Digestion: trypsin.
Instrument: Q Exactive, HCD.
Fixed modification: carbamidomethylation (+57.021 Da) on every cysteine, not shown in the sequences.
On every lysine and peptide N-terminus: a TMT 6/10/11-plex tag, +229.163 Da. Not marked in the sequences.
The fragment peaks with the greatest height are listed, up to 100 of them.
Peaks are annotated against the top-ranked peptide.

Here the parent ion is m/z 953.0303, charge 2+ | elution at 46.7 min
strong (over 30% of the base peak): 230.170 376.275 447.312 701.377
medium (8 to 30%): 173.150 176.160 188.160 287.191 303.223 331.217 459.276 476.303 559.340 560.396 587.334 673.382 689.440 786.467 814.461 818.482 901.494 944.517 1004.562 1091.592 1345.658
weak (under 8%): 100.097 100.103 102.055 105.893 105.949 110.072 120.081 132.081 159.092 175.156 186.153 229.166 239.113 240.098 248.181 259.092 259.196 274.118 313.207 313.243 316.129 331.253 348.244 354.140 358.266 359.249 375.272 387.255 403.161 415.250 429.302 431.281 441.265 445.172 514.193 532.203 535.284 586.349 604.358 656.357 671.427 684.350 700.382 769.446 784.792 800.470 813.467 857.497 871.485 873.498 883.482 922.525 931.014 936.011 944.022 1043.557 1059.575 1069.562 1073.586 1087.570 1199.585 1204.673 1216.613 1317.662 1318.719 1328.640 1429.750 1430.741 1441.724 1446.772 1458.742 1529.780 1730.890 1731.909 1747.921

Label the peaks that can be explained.
376.275 y1 +K, 447.312 y2 +A, 560.396 y3 +I, 689.440 y4 +E, 818.482 y5 +E, 1004.562 y6 +W, 1091.592 y7 +S, 1204.673 y8 +L, 1318.719 y9 +N, 1446.772 y10 +Q, 331.217 b1 +T, 459.276 b2 +Q, 587.334 b3 +Q, 701.377 b4 +N, 814.461 b5 +L, 901.494 b6 +S, 1087.570 b7 +W, 1216.613 b8 +E, 1345.658 b9 +E, 1458.742 b10 +I, 1529.780 b11 +A, 358.266 y1-H2O, 359.249 y1-NH3, 429.302 y2-H2O, 671.427 y4-H2O, 800.470 y5-H2O, 1073.586 y7-H2O, 1429.750 y10-NH3, 441.265 b2-H2O, 684.350 b4-NH3, 883.482 b6-H2O, 1069.562 b7-H2O, 1199.585 b8-NH3, 1328.640 b9-NH3, 1441.724 b10-NH3, 303.223 a1, 431.281 a2, 559.340 a3, 673.382 a4, 786.467 a5, 873.498 a6, 1059.575 a7, 1317.662 a9, 1430.741 a10, 944.022 precursor-H2O++, 944.517 precursor-NH3++, 259.092 int(EE), 274.118 int(SW), 316.129 int(WE), 403.161 int(SWE), 445.172 int(WEE), 532.203 int(SWEE), 102.055 imm E, 159.092 imm W, 230.170 cleaved tag

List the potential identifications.
1. TQQNLSWEEIAK 99%